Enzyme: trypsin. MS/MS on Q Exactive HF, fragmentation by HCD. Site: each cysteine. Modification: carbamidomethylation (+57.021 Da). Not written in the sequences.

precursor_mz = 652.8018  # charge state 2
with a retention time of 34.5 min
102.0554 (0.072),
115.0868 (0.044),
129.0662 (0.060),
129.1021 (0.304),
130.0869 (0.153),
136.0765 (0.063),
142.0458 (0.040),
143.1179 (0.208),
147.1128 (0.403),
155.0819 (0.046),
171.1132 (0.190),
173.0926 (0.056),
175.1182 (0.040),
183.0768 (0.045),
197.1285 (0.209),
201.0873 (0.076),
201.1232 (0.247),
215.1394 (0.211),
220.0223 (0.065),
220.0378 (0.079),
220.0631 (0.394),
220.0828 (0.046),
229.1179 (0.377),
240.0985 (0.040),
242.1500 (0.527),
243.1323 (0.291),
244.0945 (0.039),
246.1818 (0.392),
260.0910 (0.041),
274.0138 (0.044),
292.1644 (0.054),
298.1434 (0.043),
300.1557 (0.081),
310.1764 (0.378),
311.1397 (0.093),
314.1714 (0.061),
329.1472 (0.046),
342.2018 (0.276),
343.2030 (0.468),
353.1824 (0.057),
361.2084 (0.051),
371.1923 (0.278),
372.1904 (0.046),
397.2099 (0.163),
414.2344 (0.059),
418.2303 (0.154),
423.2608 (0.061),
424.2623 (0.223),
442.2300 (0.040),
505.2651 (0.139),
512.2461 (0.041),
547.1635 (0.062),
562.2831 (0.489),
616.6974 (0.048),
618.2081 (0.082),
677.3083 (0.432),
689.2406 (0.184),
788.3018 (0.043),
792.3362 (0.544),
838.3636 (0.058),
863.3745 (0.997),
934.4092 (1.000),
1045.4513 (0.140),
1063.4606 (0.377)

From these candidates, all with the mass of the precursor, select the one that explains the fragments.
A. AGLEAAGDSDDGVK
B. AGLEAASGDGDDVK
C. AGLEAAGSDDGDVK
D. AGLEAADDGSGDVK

Choice D, AGLEAADDGSGDVK. Ion types: b and y; matched: 11 for A, 11 for B, 12 for C and 15 for D.

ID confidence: very strong, 99%
Peaks accounted for: y1 147.11, y2 246.18, y3 361.21, y4 418.23, y5 505.27, y6 562.28, y7 677.31, y8 792.34, y9 863.37, y10 934.41, y11 1063.46, b2 129.07, b3 242.15, b4 371.19, b5 442.23, y1-H2O 129.10, y1-NH3 130.09, y11-H2O 1045.45, b4-H2O 353.18, a5 414.23, GL-CO internal 143.12, GL internal 171.11, EA-CO internal 173.09, EA-H2O internal 183.08, EA internal 201.09, LE-CO internal 215.14, LE internal 243.13, GLE internal 300.16, LEA internal 314.17, immonium E 102.06